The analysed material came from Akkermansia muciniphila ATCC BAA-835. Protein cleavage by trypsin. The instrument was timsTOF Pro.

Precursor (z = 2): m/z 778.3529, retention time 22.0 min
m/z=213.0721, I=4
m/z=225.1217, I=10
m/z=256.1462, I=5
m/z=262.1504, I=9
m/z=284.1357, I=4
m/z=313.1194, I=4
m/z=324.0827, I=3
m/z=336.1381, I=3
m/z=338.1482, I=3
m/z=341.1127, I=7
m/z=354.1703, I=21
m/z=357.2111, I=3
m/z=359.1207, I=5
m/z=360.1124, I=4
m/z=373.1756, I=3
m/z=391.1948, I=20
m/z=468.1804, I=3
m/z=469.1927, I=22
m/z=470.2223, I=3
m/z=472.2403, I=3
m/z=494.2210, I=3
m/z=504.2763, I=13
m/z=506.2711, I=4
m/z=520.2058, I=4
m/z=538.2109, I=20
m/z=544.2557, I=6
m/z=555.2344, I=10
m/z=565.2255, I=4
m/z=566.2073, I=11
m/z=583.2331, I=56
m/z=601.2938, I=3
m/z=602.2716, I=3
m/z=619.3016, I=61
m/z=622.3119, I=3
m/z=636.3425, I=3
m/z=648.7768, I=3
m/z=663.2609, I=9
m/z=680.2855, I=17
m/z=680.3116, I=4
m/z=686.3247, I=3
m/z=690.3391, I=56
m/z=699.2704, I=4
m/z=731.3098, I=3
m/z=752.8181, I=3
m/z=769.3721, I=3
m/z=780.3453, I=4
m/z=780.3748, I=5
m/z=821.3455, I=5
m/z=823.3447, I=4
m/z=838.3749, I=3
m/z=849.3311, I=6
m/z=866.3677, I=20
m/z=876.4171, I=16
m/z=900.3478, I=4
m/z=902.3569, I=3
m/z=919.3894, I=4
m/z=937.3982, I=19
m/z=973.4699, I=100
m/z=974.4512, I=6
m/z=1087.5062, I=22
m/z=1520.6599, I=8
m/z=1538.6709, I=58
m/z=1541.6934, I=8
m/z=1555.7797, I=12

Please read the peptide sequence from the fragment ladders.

The precursor is at m/z 778.3529, its charge is 2+, and its neutral mass is 1554.691 Da.

y ladder (C-terminus first), start = water + proton (19.018):
y2 262.1504: +243.1326 = a gap, perhaps D + K, or R + S
y3 391.1948: +129.0444 = E
y4 504.2763: +113.0815 = L/I
y5 619.3016: +115.0253 = D
y6 690.3391: +71.0375 = A
y7 876.4171: +186.0780 = W
y8 973.4699: +97.0528 = P
y9 1087.5062: +114.0363 = N
Delta (MH+ - last y): 468.19 = a gap, not read here

Beginning at a proton (1.007), read the b ions from the N-terminus:
b 225.1217: +224.1144 = a gap, not read here
b 354.1703: +129.0486 = E
b 469.1927: +115.0224 = D
b 583.2331: +114.0404 = N
b 680.2855: +97.0524 = P
b 866.3677: +186.0822 = W
b 937.3982: +71.0305 = A

So far the sequence reads [gap 224.1144]EDNPWADLE[gap 243.1326], with masses in place of the unread parts. Read L as L or I.

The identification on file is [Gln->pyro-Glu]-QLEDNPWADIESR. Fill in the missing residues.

[Gln->pyro-Glu]-QL accounts for the 224.1144 gap (calc. 224.116).
SR accounts for the 243.1326 gap (calc. 243.133).
Whole peptide: calculated 1554.695 Da, measured 1554.691.

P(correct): 99%
Labelled peaks:
225.1217  b2+
262.1504  y2+
284.1357  internal-PW
354.1703  b3+
359.1207  internal-EDN
373.1756  y3-H2O+
391.1948  y3+
469.1927  b4+
504.2763  y4+
544.2557  y9++
555.2344  a5+
565.2255  b5-H2O+
566.2073  b5-NH3+
583.2331  b5+
601.2938  y5-H2O+
602.2716  y5-NH3+
619.3016  y5+
663.2609  b6-NH3+
680.2855  b6+
690.3391  y6+
838.3749  a7+
849.3311  b7-NH3+
866.3677  b7+
876.4171  y7+
919.3894  b8-H2O+
937.3982  b8+
973.4699  y8+
1087.5062  y9+